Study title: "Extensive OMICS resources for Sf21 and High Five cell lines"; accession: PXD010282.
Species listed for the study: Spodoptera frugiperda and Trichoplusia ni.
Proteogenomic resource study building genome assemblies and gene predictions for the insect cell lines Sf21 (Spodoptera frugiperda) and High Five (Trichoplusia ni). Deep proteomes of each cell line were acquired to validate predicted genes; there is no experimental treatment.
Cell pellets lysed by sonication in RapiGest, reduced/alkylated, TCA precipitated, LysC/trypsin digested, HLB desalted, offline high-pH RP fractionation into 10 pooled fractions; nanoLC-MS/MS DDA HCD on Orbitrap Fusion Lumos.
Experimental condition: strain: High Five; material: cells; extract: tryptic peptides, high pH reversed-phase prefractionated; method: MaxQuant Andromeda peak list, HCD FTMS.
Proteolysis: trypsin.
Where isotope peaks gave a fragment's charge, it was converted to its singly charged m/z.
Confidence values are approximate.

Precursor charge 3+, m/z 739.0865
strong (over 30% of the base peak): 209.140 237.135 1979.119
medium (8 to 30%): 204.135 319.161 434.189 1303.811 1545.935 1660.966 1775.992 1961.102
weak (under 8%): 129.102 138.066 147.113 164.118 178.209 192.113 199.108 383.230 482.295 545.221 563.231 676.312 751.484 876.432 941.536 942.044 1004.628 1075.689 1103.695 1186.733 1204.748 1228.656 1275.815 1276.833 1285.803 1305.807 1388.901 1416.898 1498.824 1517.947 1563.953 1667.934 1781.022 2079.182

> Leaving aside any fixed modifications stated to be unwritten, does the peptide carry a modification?
Yes. Modification(s): deamidation on N18.

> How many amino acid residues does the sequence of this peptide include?
It contains 21 residues.

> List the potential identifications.
#1 HVPTLAVLRPGVVTVIEN(deam)DGK, high, 99%

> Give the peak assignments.
129.102 y_1-H2O+, 147.113 y_1+, 199.108 int(PT), 204.135 y_2+, 209.140 a_2+, 237.135 b_2+, 319.161 y_3+, 383.230 int(PTLA), 434.189 y_4+, 482.295 int(PTLAV), 545.221 y_5-H2O+, 563.231 y_5+, 676.312 y_6+, 876.432 y_8+, 941.536 y_18++, 942.044 y_18++ isotope, 1667.934 y_16+, 1781.022 y_17+, 1961.102 y_19-H2O+, 1979.119 y_19+

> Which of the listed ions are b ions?
b2.

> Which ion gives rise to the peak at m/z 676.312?
That's y_6+ at m/z 676.312, in other words the last 6 residues (IENDGK), charge 1+.